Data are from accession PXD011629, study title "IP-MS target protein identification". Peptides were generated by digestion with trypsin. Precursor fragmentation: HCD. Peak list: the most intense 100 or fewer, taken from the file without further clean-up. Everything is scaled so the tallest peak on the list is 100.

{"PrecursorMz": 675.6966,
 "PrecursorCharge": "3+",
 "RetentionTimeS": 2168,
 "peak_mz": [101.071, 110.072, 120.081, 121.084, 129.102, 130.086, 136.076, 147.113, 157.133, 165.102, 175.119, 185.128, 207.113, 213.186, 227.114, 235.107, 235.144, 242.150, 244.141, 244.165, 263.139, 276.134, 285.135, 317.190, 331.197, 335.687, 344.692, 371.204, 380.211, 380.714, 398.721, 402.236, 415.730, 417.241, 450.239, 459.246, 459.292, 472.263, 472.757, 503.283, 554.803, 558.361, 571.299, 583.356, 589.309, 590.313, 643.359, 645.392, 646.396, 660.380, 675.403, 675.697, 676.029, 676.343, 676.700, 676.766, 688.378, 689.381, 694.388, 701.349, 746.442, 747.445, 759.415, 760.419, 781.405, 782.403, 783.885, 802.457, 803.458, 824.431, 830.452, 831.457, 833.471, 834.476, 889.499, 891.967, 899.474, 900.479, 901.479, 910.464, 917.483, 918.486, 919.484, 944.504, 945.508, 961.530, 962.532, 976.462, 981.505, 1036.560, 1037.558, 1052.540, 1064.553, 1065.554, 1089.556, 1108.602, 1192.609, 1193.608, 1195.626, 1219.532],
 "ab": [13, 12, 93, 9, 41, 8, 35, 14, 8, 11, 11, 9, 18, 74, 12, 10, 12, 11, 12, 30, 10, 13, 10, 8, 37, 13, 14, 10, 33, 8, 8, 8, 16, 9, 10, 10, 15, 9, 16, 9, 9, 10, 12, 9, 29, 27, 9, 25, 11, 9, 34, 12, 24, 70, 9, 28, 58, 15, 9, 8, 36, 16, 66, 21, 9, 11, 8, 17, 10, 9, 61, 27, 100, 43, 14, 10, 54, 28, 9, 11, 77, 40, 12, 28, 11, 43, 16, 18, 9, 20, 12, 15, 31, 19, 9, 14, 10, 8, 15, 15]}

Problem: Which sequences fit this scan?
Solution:
1. SRPFTVAASFQSTSVKSPK, probability 0.99

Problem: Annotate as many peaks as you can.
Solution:
y8 833.471
imm F 120.081
b9 917.483
b7 759.415
b8 830.452
b6 688.378
b9-H2O 899.474
y8 iso1 834.476
y9 961.530
y1-H2O 129.102
b9 iso1 918.486
y3 331.197
y7 746.442
b7++ 380.211
b10 1064.553
y2 244.165
b5 589.309
y9-NH3 944.504
b9-H2O iso1 900.479
b8 iso1 831.457
y6 645.392
parent+++ iso1 676.029
b7 iso1 760.419
a10 1036.560
b10 iso1 1065.554
SF-CO internal 207.113
a8 802.457
b8++ 415.730
y9-NH3++ 472.757
y7 iso1 747.445
y9 iso1 962.532
y4 459.292
y11 1195.626
b6 iso1 689.381
y1 147.113
y10 1108.602
b6++ 344.692
b6-H2O++ 335.687
FQ internal 276.134
imm Q 101.071
b2-NH3 227.114
a10 iso1 1037.558
b5-H2O 571.299
b2 244.141
parent+++ 675.697
b9 iso2 919.484
VAA internal 242.150
y6 iso1 646.396
y9-NH3 iso1 945.508
a8 iso1 803.458
y5 558.361
b7-H2O++ 371.204
b9-H2O++ 450.239
b9++ 459.246
SF internal 235.107
b11 1192.609
y10++ 554.803
a6 660.380
y9-H2O++ 472.263
imm F iso1 121.084
b9-H2O iso2 901.479
y8++ 417.241
SVKS internal 402.236
b11 iso1 1193.608
b7++ iso1 380.714
y1-NH3 130.086

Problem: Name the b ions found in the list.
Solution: b2, b5, b6, b7, b8, b9, b10 and b11.

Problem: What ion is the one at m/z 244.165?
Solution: What appears at m/z 244.165 is y2, namely the last 2 residues (PK), charge 1+.

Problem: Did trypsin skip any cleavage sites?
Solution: 1 found, after K16.